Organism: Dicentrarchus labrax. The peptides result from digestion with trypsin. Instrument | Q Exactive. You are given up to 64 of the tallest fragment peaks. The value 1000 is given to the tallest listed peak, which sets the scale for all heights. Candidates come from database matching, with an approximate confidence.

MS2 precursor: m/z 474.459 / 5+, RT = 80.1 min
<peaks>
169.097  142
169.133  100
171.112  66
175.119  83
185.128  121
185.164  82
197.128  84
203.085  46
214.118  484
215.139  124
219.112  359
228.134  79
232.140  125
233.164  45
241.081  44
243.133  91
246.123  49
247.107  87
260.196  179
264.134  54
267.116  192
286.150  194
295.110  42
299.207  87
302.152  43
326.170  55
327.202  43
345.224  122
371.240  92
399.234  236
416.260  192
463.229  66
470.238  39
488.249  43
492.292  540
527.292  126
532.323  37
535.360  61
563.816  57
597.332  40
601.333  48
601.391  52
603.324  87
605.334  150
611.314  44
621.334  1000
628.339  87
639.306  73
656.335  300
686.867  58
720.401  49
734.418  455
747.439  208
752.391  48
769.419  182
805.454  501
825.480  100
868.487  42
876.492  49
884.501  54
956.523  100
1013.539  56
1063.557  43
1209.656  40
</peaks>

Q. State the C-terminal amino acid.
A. Lysine, symbol K.

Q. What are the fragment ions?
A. {"y2": 260.196, "y4": 535.360, "y6": 747.439, "y7": 884.501, "y8": 1013.539, "y10": 1209.656, "y10^2+": 605.334, "y11^2+": 686.867, "b2": 286.150, "b3": 399.234, "b4": 527.292, "b5": 656.335, "b6": 769.419, "b7": 868.487, "b5-17": 639.306, "b6-17": 752.391, "a3": 371.240, "a5": 628.339, "internal PVE": 326.170, "internal PVEH": 463.229, "internal VQYP": 488.249, "internal PDKFL": 601.333}

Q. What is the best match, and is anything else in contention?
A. RELQELVQYPVEHPDKFLK [very high]

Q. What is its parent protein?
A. Transitional endoplasmic reticulum ATPase (vcp, A0A8C4HW56), residues 500 to 518.